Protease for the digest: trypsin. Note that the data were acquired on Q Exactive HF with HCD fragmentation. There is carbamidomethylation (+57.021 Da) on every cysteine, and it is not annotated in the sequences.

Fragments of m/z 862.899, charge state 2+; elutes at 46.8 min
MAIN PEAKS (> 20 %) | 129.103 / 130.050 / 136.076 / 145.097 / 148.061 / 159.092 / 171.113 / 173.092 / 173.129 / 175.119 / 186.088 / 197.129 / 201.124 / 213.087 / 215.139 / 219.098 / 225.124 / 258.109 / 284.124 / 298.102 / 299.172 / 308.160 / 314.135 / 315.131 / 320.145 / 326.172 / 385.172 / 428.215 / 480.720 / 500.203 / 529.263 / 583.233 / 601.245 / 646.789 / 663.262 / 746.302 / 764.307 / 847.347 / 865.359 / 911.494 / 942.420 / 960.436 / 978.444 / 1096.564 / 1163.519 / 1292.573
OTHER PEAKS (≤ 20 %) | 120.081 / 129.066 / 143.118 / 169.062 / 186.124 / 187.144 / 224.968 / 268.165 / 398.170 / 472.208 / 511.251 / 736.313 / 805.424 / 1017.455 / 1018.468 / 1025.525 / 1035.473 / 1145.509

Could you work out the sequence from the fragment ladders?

The neutral mass calculated from the precursor m/z 862.899 and charge 2+ is 1723.783 Da.

y series | from C-terminus | start H2O + H+ (19.018):
y1 148.061: +129.043 = E
y2 219.098: +71.037 = A
y3 320.145: +101.047 = T
MH+ - last y ion: 1404.65 = a gap (residues unknown)

b series, read from the N-terminus, starting from a proton (1.007):
b 314.135: +313.128 = a gap (residues unknown)
b 385.172: +71.037 = A
b 472.208: +87.036 = S
b 601.245: +129.037 = E
b 764.307: +163.062 = Y
b 865.359: +101.052 = T
b 978.444: +113.085 = L/I
b 1035.473: +57.029 = G
b 1163.519: +128.046 = Q
b 1292.573: +129.054 = E

The complement of y 320.145 lies 113.08 from b 1292.573: L/I

Reading, N- to C-terminus: [gap 313.128]ASEYTLGQELTAE (unresolved stretches are given as masses). L = Leu or Ile.

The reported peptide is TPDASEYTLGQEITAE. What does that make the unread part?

313.128 = TPD (calculated 313.127)
Whole peptide: calculated 1723.779 Da, measured 1723.783.

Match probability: 99%
Fragment assignments: 130.050 (y1-H2O), 136.076 (Y immonium), 148.061 (y1), 171.113 (a2), 219.098 (y2), 284.124 (int(PDA)), 299.172 (int(LGQ)), 314.135 (b3), 315.131 (int(GQE)), 320.145 (y3), 385.172 (b4), 428.215 (int(LGQE)), 472.208 (b5), 500.203 (int(PDASE)), 583.233 (b6-H2O), 601.245 (b6), 663.262 (int(PDASEY)), 736.313 (a7), 746.302 (b7-H2O), 764.307 (b7), 847.347 (b8-H2O), 865.359 (b8), 960.436 (b9-H2O), 978.444 (b9), 1017.455 (b10-H2O), 1035.473 (b10), 1145.509 (b11-H2O), 1163.519 (b11), 1292.573 (b12)